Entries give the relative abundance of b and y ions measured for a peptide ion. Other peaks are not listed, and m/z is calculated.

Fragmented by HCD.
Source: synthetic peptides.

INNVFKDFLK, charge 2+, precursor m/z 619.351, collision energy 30
147.113/16 = y1
228.134/100 = b2
260.197/5 = y2
407.265/11 = y3
505.787/12 = y8++
522.292/16 = y4
562.809/14 = y9++
716.409/2 = b6
797.456/5 = y6
978.504/5 = b8
1010.567/80 = y8
1091.588/2 = b9
1124.610/36 = y9

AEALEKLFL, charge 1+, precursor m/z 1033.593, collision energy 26
201.087/2 = b2
272.124/11 = b3
385.208/11 = b4
514.251/26 = b5
520.349/17 = y4
642.346/16 = b6
649.392/9 = y5
755.430/100 = b7
762.476/3 = y6
833.513/4 = y7
902.498/64 = b8

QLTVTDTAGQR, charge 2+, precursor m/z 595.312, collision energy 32
175.119/41 = y1
242.150/13 = b2
343.198/8 = b3
431.236/10 = y4
532.284/34 = y5
647.311/33 = y6
748.358/100 = y7
847.427/45 = y8
887.447/5 = b9
948.474/94 = y9
1061.559/6 = y10

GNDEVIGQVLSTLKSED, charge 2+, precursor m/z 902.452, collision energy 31
134.045/2 = y1
172.072/12 = b2
287.099/33 = b3
350.119/7 = y3
416.141/48 = b4
478.214/63 = y4
515.210/52 = b5
591.298/24 = y5
628.294/20 = b6
685.315/5 = b7
692.346/25 = y6
779.378/61 = y7
813.374/8 = b8
892.462/43 = y8
912.442/11 = b9
991.531/26 = y9
1025.526/11 = b10
1119.589/12 = y10
1176.611/100 = y11
1289.695/65 = y12
1388.763/14 = y13

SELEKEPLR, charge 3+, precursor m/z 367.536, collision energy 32
175.119/53 = y1
193.132/12 = y3++
217.082/29 = b2
288.203/13 = y2
321.700/14 = y5++
330.166/2 = b3
385.256/100 = y3
442.764/6 = y7++
507.285/1 = y8++
514.298/40 = y4
642.393/46 = y5
771.436/24 = y6

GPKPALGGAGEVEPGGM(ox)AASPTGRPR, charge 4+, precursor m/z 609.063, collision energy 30
155.081/2 = b2
175.119/1 = y1
283.176/5 = b3
339.700/2 = b8++
375.219/2 = b9++
403.730/2 = b10++
421.236/2 = y8++
424.216/36 = y13+++
451.266/3 = b5
456.754/4 = y9++
468.251/7 = b11++
517.785/3 = b12++
558.783/2 = y11++
564.350/6 = b6
582.306/2 = b13++
587.293/7 = y12++
621.372/4 = b7
635.820/100 = y13++
659.344/4 = b15++
678.393/11 = b8
700.341/27 = y14++
749.430/8 = b9
749.875/21 = y15++
806.452/5 = b10
814.396/4 = y16++
842.907/10 = y17++
935.495/13 = b11
1034.563/3 = b12
1163.605/5 = b13

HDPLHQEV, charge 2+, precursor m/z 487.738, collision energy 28
118.086/14 = y1
253.093/100 = b2
300.648/10 = b5++
364.677/67 = b6++
375.187/5 = y3
429.199/64 = b7++
463.230/21 = b4
512.246/14 = y4
600.289/32 = b5
722.383/44 = y6
728.347/6 = b6
837.410/13 = y7

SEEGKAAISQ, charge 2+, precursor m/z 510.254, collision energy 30
147.076/100 = y1
217.082/71 = b2
234.108/73 = y2
346.124/6 = b3
437.219/4 = b9++
489.267/4 = y5
531.241/3 = b5
602.278/7 = b6
673.315/16 = b7
674.383/22 = y7
786.399/27 = b8
803.426/42 = y8
873.431/13 = b9

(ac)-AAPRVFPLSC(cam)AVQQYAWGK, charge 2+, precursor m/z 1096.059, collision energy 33
147.113/21 = y1
204.134/71 = y2
390.214/100 = y3
438.246/11 = b4
461.251/42 = y4
606.813/12 = b11++
624.314/28 = y5
684.383/62 = b6
752.373/10 = y6
784.406/24 = b14++
865.938/14 = b15++
880.431/14 = y7
894.520/26 = b8
981.552/15 = b9
1039.536/7 = y18++
1050.537/9 = y9
1141.582/10 = b10
1212.619/28 = b11
1311.688/55 = b12
1439.746/28 = b13
1507.736/8 = y13
1567.805/16 = b14
1801.905/12 = b16